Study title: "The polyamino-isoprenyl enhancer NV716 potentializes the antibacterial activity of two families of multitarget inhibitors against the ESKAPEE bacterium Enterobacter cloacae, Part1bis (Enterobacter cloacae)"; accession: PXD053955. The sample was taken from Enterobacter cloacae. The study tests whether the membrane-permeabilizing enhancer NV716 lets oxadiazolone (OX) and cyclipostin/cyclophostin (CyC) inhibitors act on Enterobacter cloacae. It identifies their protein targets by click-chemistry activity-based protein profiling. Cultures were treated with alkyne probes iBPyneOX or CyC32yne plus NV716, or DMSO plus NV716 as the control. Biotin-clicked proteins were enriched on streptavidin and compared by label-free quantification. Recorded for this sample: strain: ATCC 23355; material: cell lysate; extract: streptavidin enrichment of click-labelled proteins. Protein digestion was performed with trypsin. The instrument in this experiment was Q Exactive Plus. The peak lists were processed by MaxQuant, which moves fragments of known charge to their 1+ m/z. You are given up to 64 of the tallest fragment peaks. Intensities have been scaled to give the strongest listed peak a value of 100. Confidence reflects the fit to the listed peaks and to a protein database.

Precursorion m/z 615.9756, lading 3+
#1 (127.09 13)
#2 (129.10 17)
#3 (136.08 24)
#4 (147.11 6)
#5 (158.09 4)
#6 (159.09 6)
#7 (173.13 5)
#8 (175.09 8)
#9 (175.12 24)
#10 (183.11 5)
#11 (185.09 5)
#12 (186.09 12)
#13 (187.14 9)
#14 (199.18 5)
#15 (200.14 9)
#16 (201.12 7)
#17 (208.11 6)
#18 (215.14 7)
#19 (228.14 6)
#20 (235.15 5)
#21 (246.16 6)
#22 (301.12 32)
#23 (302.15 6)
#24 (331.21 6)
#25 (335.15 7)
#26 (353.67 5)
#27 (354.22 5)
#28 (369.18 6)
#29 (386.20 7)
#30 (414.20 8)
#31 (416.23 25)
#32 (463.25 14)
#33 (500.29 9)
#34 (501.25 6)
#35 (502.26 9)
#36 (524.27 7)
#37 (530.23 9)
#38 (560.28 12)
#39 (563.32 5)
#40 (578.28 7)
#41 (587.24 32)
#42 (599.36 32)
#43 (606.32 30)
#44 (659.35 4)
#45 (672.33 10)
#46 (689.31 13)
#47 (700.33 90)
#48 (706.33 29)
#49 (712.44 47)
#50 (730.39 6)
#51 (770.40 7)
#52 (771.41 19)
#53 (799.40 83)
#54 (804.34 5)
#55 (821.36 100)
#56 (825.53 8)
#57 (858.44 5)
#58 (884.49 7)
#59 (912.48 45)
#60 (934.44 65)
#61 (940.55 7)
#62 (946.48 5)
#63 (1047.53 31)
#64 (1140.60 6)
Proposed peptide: REEDGIVLIDQDKC[+57.0215]R
How sure: firm, 99%
Formula: C75H128N24O28S; Monoisotopic mass: 1844.9051 Da; Residues whose order the peaks leave open: R1-D4
Fragment annotation:
m/z 158.09: y1-NH3
m/z 175.12: y1
m/z 335.15: y2
m/z 353.67: y5²⁺
m/z 463.25: y3
m/z 524.27: y8²⁺
m/z 530.23: b4
m/z 578.28: y4
m/z 587.24: b5
m/z 672.33: a6
m/z 689.31: y5-NH3
m/z 700.33: b6
m/z 706.33: y5
m/z 771.41: a7
m/z 799.40: b7
m/z 804.34: y6-NH3
m/z 821.36: y6
m/z 884.49: a8
m/z 912.48: b8
m/z 934.44: y7
m/z 1047.53: y8
m/z 1140.60: b10